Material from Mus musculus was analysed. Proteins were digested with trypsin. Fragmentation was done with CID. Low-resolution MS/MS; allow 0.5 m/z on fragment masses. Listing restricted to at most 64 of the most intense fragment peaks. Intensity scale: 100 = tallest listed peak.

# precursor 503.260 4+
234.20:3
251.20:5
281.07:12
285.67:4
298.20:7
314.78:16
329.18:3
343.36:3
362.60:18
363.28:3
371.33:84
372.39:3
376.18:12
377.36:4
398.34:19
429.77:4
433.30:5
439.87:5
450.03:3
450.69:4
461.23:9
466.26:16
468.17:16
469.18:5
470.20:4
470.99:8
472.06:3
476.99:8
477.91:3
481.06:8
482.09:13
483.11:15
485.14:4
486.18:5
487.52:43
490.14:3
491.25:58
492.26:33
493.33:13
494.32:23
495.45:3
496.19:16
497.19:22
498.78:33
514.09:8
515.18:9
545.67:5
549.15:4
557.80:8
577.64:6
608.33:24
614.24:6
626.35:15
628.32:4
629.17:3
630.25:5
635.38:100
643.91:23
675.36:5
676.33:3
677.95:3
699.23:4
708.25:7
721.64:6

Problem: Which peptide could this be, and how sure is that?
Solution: (tmt)-VHEEATEEDIHDK(tmt) (99%)

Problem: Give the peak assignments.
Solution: y3++ (314.78), b1 (329.18), y4++ (371.33), y1 (376.18), b5++ (398.34), b2 (466.26), y2 (491.25), precursor-H2O++++ (498.78), y7++ (557.80), y8++ (608.33), b9-H2O++ (626.35), y3 (628.32), b9++ (635.38), y9++ (643.91)